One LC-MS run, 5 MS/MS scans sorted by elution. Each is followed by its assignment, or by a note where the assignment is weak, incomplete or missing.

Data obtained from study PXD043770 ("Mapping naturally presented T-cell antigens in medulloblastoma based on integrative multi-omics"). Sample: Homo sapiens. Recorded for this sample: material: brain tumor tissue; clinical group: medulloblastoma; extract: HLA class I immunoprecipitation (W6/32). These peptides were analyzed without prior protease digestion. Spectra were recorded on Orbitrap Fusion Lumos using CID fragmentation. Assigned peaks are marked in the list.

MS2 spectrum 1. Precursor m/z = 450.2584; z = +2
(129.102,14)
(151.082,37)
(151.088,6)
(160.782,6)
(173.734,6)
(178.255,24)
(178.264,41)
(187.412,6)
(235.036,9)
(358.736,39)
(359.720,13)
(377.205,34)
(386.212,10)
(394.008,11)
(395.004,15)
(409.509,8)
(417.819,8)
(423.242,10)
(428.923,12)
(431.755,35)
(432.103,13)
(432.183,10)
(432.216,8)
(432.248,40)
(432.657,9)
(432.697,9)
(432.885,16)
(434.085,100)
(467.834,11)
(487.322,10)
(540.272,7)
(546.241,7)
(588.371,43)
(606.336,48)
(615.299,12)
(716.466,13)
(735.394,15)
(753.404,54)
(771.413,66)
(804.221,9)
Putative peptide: no reliable match
Neutral mass: 898.502 Da

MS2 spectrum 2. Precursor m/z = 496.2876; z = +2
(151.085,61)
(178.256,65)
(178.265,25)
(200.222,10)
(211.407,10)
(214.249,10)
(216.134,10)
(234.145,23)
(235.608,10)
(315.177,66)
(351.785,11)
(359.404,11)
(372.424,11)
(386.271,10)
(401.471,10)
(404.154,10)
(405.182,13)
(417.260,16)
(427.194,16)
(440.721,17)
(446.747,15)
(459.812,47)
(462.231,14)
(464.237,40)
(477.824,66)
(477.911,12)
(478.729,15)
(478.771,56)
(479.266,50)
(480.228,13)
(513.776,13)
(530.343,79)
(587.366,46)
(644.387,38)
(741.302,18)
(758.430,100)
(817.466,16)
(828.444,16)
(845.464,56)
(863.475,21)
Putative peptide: unassigned
Neutral mass: 990.561 Da

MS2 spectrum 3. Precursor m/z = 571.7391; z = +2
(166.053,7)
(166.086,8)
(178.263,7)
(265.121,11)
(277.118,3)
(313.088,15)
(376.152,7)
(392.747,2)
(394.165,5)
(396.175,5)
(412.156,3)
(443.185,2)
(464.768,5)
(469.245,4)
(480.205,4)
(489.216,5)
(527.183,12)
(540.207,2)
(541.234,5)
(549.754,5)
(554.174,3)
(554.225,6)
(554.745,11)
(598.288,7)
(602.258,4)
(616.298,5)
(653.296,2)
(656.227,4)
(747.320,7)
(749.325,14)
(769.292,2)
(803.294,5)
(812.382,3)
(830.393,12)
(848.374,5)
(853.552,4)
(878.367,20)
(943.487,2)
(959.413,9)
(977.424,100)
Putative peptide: none found
Neutral mass: 1141.464 Da
Seems to contain ions of: FPDQNFEVM[+15.9949] (2+, m/z 571.74): 166.05 y1 | 265.12 y2 | 394.17 y3 | 541.23 y4 | 602.26 b5 | 749.33 b6 | 878.37 b7

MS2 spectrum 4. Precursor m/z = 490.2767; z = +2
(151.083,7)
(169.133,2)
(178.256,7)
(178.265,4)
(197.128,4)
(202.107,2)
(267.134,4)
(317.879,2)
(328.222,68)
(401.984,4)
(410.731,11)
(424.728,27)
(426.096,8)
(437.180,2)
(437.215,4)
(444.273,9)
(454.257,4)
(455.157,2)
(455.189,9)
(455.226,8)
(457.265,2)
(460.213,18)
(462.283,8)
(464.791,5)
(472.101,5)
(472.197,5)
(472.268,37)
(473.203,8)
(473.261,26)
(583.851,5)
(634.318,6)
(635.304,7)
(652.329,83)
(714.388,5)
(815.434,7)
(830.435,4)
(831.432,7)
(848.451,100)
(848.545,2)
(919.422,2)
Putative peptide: no reliable match
Neutral mass: 978.539 Da

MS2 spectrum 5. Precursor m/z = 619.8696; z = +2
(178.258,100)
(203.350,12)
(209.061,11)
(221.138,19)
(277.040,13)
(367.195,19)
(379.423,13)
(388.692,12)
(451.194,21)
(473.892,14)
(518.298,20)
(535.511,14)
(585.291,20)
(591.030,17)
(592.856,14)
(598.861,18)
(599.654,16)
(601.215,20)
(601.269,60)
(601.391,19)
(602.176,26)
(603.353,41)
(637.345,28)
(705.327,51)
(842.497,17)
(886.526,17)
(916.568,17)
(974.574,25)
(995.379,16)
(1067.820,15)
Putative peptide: no peptide assigned
Neutral mass: 1237.725 Da